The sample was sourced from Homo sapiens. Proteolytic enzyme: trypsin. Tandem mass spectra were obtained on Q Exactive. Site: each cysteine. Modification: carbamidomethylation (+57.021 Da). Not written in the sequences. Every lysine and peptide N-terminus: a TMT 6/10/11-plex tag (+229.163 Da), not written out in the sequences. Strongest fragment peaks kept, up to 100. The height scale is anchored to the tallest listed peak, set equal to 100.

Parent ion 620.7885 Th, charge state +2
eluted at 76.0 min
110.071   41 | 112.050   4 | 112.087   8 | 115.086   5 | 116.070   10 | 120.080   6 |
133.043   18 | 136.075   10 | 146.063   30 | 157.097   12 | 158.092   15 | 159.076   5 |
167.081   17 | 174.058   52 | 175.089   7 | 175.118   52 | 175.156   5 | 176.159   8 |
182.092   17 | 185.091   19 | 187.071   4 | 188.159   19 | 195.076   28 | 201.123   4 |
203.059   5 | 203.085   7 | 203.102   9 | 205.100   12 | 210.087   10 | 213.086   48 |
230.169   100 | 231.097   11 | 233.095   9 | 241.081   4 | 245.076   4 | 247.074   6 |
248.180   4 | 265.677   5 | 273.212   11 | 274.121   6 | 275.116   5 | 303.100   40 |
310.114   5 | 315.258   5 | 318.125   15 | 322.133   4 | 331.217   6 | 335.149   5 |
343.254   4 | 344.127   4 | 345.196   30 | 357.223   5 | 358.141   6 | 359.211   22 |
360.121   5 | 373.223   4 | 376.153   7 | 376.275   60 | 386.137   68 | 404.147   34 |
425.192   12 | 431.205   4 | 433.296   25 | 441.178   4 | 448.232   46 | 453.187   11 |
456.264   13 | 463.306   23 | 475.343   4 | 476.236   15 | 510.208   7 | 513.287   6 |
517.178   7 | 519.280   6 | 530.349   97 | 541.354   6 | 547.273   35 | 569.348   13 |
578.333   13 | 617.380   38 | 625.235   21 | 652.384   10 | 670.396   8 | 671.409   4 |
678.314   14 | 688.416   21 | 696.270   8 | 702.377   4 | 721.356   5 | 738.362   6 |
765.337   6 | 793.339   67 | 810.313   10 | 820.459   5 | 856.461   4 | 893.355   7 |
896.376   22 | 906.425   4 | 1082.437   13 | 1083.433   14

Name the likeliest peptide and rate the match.
DMAMDLCR
Confidence in the match: 99%

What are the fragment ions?
immonium R-NH3 (112.09), immonium C(cam) (133.04), y1-NH3 (158.09), y1 (175.12), cleaved tag (230.17), y2-NH3 (318.13), y2 (335.15), b1 (345.20), y3-NH3 (431.21), y3 (448.23), b2 (476.24), a3 (519.28), b3 (547.27), b4 (678.31), y6 (765.34), b5 (793.34), y7 (896.38), b6 (906.43)

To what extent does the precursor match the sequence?
theoretical_mz=620.7879; error=+0.9 ppm.

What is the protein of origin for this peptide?
Multifunctional procollagen lysine hydroxylase and glycosyltransferase LH3 (PLOD3, O60568), residues 373 to 380.

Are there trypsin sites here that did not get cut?
No missed sites.